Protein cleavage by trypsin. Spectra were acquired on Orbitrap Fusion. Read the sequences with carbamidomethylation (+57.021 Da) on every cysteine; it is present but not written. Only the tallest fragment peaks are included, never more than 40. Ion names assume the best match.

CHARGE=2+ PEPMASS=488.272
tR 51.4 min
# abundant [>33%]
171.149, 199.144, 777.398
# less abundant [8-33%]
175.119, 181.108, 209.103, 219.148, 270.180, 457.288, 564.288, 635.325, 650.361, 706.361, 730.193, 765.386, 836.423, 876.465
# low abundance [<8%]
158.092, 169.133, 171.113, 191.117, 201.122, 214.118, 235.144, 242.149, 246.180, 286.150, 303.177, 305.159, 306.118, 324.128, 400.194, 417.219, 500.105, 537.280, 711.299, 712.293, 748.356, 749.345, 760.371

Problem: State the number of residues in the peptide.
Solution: Residue count: 9.

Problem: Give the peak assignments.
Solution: y1 +R (175.12) | y2 +Q (303.18) | y3 +N (417.22) | y4 +F (564.29) | y5 +A (635.33) | y6 +A (706.36) | y7 +A (777.40) | y8 +V (876.47) | b2 +VV (199.14) | b3 +A (270.18) | y1-NH3 (158.09) | y2-NH3 (286.15) | y3-NH3 (400.19) | y7-NH3 (760.37) | a2 (171.15) | internal VA (171.11) | internal AAA (214.12) | internal VAA (242.15)

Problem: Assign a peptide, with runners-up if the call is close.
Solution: VVAAAFNQR - 99%